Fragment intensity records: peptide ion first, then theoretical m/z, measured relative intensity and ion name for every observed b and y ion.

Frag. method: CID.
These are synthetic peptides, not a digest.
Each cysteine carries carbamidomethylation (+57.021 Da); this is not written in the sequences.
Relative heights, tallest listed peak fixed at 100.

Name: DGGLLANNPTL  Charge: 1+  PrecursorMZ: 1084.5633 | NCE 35
330.202: 12 <y3>
444.245: 13 <y4>
456.245: 8 <b5>
527.282: 13 <b6>
558.288: 23 <y5>
629.325: 38 <y6>
641.325: 29 <b7>
742.409: 56 <y7>
755.368: 100 <b8>
852.421: 12 <b9>
855.493: 8 <y8>
912.515: 17 <y9>
953.469: 69 <b10>
969.536: 23 <y10>

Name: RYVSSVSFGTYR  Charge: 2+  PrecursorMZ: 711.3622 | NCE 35
320.172: 6 <b2>
338.182: 10 <y2>
390.206: 2 <b7^2>
419.240: 10 <b3>
439.230: 4 <y3>
492.251: 3 <b9^2>
496.251: 12 <y4>
506.272: 10 <b4>
542.775: 5 <b10^2>
593.304: 23 <b5>
633.312: 2 <y11^2>
643.320: 16 <y5>
692.373: 47 <b6>
730.352: 25 <y6>
779.405: 44 <b7>
829.420: 22 <y7>
916.452: 21 <y8>
926.473: 47 <b8>
983.495: 28 <b9>
1003.484: 48 <y9>
1084.542: 51 <b10>
1102.553: 70 <y10>
1247.605: 45 <b11>
1265.616: 100 <y11>

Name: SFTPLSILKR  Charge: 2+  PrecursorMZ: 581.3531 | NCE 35
175.119: 2 <y1>
235.108: 14 <b2>
303.214: 3 <y2>
336.155: 16 <b3>
365.253: 3 <y6^2>
413.779: 82 <y7^2>
416.298: 7 <y3>
464.303: 80 <y8^2>
494.297: 1 <b9^2>
529.382: 8 <y4>
537.837: 4 <y9^2>
546.292: 1 <b5>
616.414: 26 <y5>
729.498: 10 <y6>
826.551: 100 <y7>
927.599: 18 <y8>

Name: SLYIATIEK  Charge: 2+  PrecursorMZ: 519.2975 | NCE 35
201.123: 23 <b2>
276.155: 1 <y2>
364.187: 18 <b3>
389.239: 2 <y3>
419.239: 24 <y7^2>
475.781: 2 <y8^2>
477.271: 13 <b4>
490.287: 15 <y4>
548.308: 7 <b5>
561.324: 26 <y5>
649.356: 2 <b6>
674.408: 32 <y6>
837.472: 100 <y7>
891.482: 2 <b8>

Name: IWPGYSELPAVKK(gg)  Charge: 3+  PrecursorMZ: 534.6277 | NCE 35
300.171: 17 <b2>
328.708: 22 <y5^2>
385.250: 3 <y6^2>
389.251: 1 <y2>
488.319: 2 <y3>
559.356: 2 <y4>
617.308: 1 <b5>
651.856: 100 <y11^2>
656.409: 20 <y5>
744.896: 2 <y12^2>
833.383: 9 <b7>
946.467: 5 <b8>

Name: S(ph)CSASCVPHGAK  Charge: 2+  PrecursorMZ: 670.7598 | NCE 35
275.171: 10 <y3>
328.036: 8 <b2>
412.230: 4 <y4>
415.068: 4 <b3>
428.211: 1 <y8^2>
463.729: 3 <y9^2>
486.105: 2 <b4>
507.245: 9 <y10^2>
509.283: 100 <y5>
573.137: 4 <b5>
587.261: 25 <y11^2>
608.352: 18 <y6>
733.168: 1 <b6>
768.382: 21 <y7>
832.237: 3 <b7>
855.414: 42 <y8>
926.451: 21 <y9>
1013.483: 12 <y10>
1066.348: 10 <b9>
1123.370: 2 <b10>
1194.407: 6 <b11>